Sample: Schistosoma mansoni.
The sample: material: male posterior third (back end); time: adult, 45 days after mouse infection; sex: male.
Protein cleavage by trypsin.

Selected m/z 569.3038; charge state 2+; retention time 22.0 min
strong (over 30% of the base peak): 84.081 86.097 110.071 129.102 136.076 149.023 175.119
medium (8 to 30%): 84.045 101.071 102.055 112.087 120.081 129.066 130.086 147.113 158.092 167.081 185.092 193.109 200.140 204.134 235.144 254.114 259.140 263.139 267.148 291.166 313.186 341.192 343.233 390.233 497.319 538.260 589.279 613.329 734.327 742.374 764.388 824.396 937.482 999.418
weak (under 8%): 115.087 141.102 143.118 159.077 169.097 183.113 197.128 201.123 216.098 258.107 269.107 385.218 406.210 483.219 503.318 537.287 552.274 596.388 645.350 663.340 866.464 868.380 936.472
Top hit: PSSPSELVHGK
Confidence: 90%
Modified residues: none
Elemental formula: C49H80N14O17
Precursor mass error: +9.2 ppm
Bonds covered: 5 of 10
Taxon: Schistosoma mansoni
Stretches of unproven order: P1-S2, P4-V8
Labelled peaks:
| m/z | ion |
|---|---|
| 84.045 | imm E-H2O |
| 84.081 | imm K-NH3 |
| 86.097 | imm L/I |
| 102.055 | imm E |
| 110.071 | imm H |
| 129.102 | y1-H2O+ |
| 130.086 | y1-NH3+ |
| 147.113 | y1+ |
| 167.081 | b2-H2O+ |
| 185.092 | b2+ |
| 204.134 | y2+ |
| 254.114 | b3-H2O+ |
| 341.192 | y3+ |
| 663.340 | int(PSELVH) |
| 866.464 | y8+ |
| 936.472 | y9-NH3+ |